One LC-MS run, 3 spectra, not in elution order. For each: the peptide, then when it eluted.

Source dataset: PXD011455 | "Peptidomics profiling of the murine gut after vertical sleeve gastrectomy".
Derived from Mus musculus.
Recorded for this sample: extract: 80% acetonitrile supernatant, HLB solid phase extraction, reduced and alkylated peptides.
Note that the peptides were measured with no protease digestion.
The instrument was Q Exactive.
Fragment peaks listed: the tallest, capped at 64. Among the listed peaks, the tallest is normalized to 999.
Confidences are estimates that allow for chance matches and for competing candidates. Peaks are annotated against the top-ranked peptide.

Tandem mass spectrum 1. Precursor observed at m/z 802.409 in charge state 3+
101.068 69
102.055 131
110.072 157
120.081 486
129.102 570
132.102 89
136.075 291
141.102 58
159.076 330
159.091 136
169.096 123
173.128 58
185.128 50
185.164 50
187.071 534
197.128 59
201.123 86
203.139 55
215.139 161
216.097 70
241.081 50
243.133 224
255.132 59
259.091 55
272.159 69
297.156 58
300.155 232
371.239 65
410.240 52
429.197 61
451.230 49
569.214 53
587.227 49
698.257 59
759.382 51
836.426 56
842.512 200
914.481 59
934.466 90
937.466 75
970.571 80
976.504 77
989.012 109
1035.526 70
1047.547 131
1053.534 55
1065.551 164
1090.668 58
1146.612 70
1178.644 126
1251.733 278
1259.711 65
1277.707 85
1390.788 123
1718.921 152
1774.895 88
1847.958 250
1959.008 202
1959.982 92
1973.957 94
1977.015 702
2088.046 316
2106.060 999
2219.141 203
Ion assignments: 132.102 [y1]; 203.139 [y2]; 937.466 [y8]; 1065.551 [y9]; 1178.644 [y10]; 1277.707 [y11]; 1390.788 [y12]; 1718.921 [y15]; 1847.958 [y16]; 1977.015 [y17]; 989.012 [y17++]; 2106.060 [y18]; 1053.534 [y18++]; 2219.141 [y19]; 187.071 [b2]; 300.155 [b3]; 429.197 [b4]; 185.128 [y2-H2O]; 1047.547 [y9-H2O]; 1959.008 [y17-H2O]; 1959.982 [y17-NH3]; 2088.046 [y18-H2O]; 159.076 [a2]; 272.159 [a3]; 215.139 [internal LE-CO]; 241.081 [internal EE-H2O]; 243.133 [internal LE]; 259.091 [internal EE]; 102.055 [imm E]; 120.081 [imm F]
Peptide: DALEEEDNVLVLKKSNFEEAL (0.99)
Retention time: 59.1 min

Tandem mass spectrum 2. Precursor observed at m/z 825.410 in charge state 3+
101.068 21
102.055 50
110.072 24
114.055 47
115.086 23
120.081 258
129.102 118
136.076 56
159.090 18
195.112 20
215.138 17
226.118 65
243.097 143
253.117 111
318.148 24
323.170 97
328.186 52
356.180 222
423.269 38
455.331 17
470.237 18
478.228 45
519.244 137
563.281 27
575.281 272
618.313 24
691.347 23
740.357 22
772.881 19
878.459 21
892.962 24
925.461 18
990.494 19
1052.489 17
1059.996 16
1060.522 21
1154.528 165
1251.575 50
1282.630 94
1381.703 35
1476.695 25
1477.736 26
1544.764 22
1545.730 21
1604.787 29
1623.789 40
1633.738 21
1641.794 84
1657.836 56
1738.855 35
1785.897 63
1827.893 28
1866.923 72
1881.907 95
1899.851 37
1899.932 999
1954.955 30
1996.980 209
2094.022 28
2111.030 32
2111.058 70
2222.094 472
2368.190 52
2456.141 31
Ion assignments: 253.117 [y2]; 478.228 [y4]; 575.281 [y5]; 114.055 [b1]; 243.097 [b2]; 356.180 [b3]; 519.244 [b4]; 618.313 [b5]; 892.962 [b15++]; 1899.932 [b16]; 1996.980 [b17]; 2094.022 [b18]; 2222.094 [b19]; 1881.907 [b16-H2O]; 328.186 [a3]; 195.112 [internal PP]; 226.118 [internal PQ]; 323.170 [internal PPQ]; 470.237 [internal PPQF]; 102.055 [imm E]; 120.081 [imm F]; 136.076 [imm Y]; 159.090 [imm W]
Peptide: [Acetyl]-AELYVKPGNKERGWNDPPQFS (0.99)
Retention time: 50.2 min

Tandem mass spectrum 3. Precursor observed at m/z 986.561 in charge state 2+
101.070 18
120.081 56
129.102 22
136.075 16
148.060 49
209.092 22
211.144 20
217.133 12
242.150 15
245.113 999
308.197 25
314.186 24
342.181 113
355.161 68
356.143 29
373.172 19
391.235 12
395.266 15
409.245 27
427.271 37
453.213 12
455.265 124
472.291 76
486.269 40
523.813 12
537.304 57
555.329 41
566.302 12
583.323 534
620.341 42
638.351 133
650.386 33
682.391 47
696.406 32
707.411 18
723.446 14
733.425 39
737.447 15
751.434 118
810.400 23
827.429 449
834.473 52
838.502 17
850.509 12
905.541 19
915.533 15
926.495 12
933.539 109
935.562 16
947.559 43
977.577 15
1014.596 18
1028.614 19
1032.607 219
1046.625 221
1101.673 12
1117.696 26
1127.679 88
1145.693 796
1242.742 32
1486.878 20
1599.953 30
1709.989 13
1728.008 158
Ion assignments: 148.060 [y1]; 245.113 [y2]; 373.172 [y3]; 827.429 [y7]; 926.495 [y8]; 211.144 [b2]; 308.197 [b3]; 650.386 [b6]; 751.434 [b7]; 947.559 [b9]; 1046.625 [b10]; 1145.693 [b11]; 1242.742 [b12]; 1486.878 [b14]; 1599.953 [b15]; 1728.008 [b16]; 355.161 [y3-H2O]; 356.143 [y3-NH3]; 810.400 [y7-NH3]; 733.425 [b7-H2O]; 1028.614 [b10-H2O]; 1127.679 [b11-H2O]; 1709.989 [b16-H2O]; 1117.696 [a11]; 242.150 [internal LQ]; 342.181 [internal PPF]; 395.266 [internal PVVV]; 409.245 [internal PPLT]; 455.265 [internal PPFL]; 486.269 [internal PFLQ]; 537.304 [internal PPLTQ]; 583.323 [internal PPFLQ]; 638.351 [internal PPLTQT]; 101.070 [imm Q]; 120.081 [imm F]
Peptide: IPPLTQTPVVVPPFLQPE (0.95)
Retention time: 79.0 min